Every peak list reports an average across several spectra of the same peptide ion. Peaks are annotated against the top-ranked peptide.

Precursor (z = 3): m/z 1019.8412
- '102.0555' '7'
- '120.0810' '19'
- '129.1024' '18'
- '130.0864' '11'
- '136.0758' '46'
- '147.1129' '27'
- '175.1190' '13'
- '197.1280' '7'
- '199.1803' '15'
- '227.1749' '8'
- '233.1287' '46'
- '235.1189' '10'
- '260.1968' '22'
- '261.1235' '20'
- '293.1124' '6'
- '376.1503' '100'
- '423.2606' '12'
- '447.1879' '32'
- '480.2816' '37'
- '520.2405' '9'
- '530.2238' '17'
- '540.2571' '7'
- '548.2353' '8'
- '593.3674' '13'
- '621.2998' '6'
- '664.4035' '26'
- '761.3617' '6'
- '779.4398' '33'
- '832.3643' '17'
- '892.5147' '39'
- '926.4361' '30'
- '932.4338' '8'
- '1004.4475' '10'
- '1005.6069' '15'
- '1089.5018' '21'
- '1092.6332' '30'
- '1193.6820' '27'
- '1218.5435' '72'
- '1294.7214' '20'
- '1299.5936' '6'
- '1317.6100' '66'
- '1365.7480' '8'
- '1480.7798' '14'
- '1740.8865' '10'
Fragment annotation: 147.1129 is y1+ +K; 260.1968 is y2+ +I; 423.2606 is y3+ +Y; 480.2816 is y4+ +G; 593.3674 is y5+ +L; 664.4035 is y6+ +A; 892.5147 is y8+ +LD; 1005.6069 is y9+ +L; 1092.6332 is y10+ +S; 1193.6820 is y11+ +T; 1294.7214 is y12+ +T; 1480.7798 is y14+ +DA; 621.2998 is b6+; 926.4361 is b9+ +SAF; 1089.5018 is b10+ +Y; 1218.5435 is b11+ +E; 1317.6100 is b12+ +V; 129.1024 is y1-H2O+; 130.0864 is y1-NH3+; 761.3617 is b8-H2O+; 1299.5936 is b12-H2O+; 197.1280 is int(VP); 199.1803 is int(LL-CO); 227.1749 is int(LL); 233.1287 is int(PY-CO); 235.1189 is int(PH); 261.1235 is int(PY); 293.1124 is int(YE); 376.1503 is int(PYD); 447.1879 is int(PYDA); 540.2571 is int(PHSAF); 548.2353 is int(PYDAT); 102.0555 is imm(E); 120.0810 is imm(F); 136.0758 is imm(Y)
Ranking:
- VDTAPHSAFYEVPYDATTSLLDALGYIK 99%
PTMs: none; Chemical formula: C141H209N31O45; Explained intensity: 87%; Protein: Fumarate reductase iron-sulfur subunit (frdB, P0AC47); Residues the ladder does not order: V1-H6, S7-F9, P13-Y14, D15-A16, L21-D22

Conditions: The sample analysed here came from Escherichia coli. Note that fragmentation was by HCD.